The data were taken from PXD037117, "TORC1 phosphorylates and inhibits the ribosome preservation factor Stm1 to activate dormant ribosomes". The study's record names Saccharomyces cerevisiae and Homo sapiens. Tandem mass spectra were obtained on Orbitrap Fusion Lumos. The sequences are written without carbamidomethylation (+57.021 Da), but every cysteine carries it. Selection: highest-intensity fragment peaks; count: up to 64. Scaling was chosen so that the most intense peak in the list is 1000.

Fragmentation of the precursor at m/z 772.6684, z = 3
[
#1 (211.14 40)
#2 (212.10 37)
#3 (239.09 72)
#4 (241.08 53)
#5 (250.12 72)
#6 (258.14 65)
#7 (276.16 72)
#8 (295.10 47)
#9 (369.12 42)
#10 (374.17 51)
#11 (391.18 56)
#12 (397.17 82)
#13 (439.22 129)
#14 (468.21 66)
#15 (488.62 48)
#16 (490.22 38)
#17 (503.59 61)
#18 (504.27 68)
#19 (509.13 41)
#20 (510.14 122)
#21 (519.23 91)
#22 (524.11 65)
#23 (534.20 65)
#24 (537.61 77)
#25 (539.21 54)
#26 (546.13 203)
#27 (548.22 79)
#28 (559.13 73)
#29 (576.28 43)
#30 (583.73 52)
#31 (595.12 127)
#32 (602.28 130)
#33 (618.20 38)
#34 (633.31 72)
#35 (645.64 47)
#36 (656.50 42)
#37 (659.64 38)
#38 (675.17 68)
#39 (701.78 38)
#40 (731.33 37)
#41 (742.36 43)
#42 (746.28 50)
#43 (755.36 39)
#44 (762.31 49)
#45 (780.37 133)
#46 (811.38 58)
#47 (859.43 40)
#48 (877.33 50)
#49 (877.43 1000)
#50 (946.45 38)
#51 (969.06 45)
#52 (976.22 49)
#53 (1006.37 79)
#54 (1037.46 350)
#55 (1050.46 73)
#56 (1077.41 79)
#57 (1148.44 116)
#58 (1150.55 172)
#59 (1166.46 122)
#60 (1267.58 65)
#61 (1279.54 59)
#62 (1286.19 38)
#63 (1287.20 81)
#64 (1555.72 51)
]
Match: EQS(ph)PNKMEAALCPFELDEK (confidence 0.99)
Calculated monoisotopic mass: 2314.9851 Da
Share of listed intensity explained: 62%
Cleavages seen: 10 of 18
Precursor neutral mass: 2314.983 Da
Interpreted peaks:
[
#1 (211.14 40) ?
#2 (212.10 37) internal PN
#3 (239.09 72) ?
#4 (241.08 53) b2-NH3
#5 (250.12 72) ?
#6 (258.14 65) y2-H2O
#7 (276.16 72) y2
#8 (295.10 47) ?
#9 (369.12 42) ?
#10 (374.17 51) internal PFE
#11 (391.18 56) y3
#12 (397.17 82) ?
#13 (439.22 129) y7++
#14 (468.21 66) ?
#15 (488.62 48) ?
#16 (490.22 38) ?
#17 (503.59 61) ?
#18 (504.27 68) y4
#19 (509.13 41) ?
#20 (510.14 122) ?
#21 (519.23 91) y8++
#22 (524.11 65) ?
#23 (534.20 65) internal CPFE
#24 (537.61 77) ?
#25 (539.21 54) b9-H2O++
#26 (546.13 203) ?
#27 (548.22 79) b9++
#28 (559.13 73) ?
#29 (576.28 43) ?
#30 (583.73 52) b10++
#31 (595.12 127) ?
#32 (602.28 130) internal PFELD
#33 (618.20 38) b5-H2O
#34 (633.31 72) y5
#35 (645.64 47) ?
#36 (656.50 42) ?
#37 (659.64 38) ?
#38 (675.17 68) ?
#39 (701.78 38) ?
#40 (731.33 37) internal PFELDE
#41 (742.36 43) ?
#42 (746.28 50) b6-H2O
#43 (755.36 39) ?
#44 (762.31 49) ?
#45 (780.37 133) y6
#46 (811.38 58) ?
#47 (859.43 40) y7-H2O
#48 (877.33 50) b7-H2O
#49 (877.43 1000) y7
#50 (946.45 38) y16++
#51 (969.06 45) ?
#52 (976.22 49) ?
#53 (1006.37 79) b8-H2O
#54 (1037.46 350) y8
#55 (1050.46 73) ?
#56 (1077.41 79) b9-H2O
#57 (1148.44 116) b10-H2O
#58 (1150.55 172) y9
#59 (1166.46 122) b10
#60 (1267.58 65) ?
#61 (1279.54 59) b11
#62 (1286.19 38) ?
#63 (1287.20 81) ?
#64 (1555.72 51) ?
]